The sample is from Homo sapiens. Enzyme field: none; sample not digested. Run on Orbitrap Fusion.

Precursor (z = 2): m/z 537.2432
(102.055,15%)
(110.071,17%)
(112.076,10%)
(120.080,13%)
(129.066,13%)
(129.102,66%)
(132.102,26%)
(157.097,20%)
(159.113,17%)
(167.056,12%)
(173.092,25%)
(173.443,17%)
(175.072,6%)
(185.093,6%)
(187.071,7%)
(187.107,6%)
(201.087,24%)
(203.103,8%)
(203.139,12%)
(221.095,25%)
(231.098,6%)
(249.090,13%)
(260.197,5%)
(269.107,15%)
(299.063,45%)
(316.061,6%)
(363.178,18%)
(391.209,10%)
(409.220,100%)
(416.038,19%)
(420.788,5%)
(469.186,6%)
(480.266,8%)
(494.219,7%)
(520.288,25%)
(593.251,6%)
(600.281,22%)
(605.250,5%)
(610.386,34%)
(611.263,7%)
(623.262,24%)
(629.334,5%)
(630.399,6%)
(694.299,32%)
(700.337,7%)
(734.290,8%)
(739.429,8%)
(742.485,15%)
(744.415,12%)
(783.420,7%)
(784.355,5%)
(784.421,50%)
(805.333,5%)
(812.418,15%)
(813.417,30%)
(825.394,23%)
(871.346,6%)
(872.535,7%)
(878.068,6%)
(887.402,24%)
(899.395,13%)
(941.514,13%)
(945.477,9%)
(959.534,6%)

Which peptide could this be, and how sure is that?
1. M[+15.9949]TPQHMEAL: very strong

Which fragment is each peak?
102.055 [immonium E], 110.071 [immonium H], 132.102 [y1], 185.093 [b2-CH4SO], 203.139 [y2], 221.095 [a2], 249.090 [b2], 593.251 [b5-H2O], 600.281 [y5], 611.263 [b5], 825.394 [y7], 871.346 [b7]

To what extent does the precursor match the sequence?
The calculated m/z comes out at 537.2414, for an error of +3.4 ppm.

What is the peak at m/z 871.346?
Assignment for m/z 871.346: b7, i.e. the first 7 residues (MTPQHME), charge 1+.

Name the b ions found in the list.
b2, b5 and b7.

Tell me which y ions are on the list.
y1, y2, y5 and y7.